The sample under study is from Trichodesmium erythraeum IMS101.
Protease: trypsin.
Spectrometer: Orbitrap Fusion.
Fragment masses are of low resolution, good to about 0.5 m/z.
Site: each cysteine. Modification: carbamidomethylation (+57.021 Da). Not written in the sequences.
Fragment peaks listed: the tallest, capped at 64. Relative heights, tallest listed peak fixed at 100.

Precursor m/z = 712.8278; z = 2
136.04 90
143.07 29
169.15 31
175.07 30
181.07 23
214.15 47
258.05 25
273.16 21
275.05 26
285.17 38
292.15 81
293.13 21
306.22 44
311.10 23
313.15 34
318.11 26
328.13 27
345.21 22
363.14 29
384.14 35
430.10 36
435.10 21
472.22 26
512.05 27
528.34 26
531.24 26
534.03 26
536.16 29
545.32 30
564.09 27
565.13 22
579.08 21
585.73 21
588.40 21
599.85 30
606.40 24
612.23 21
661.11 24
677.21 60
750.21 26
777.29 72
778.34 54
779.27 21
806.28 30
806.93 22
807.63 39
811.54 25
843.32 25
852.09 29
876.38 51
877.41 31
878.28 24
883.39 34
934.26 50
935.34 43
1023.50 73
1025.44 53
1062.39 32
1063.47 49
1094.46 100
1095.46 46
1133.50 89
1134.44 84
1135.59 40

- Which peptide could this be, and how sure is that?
  #1 YQAQQELEEMR (0.99)

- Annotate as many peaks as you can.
  y(1) at 175.07, b(2)-NH3 at 275.05, b(2) at 292.15, y(2) at 306.22, b(3)-H2O at 345.21, b(3) at 363.14, y(3) at 435.10, y(4) at 564.09, y(5) at 677.21, y(6) at 806.28, b(7)-H2O at 843.32, y(7) at 934.26, y(8) at 1062.39, y(9) at 1133.50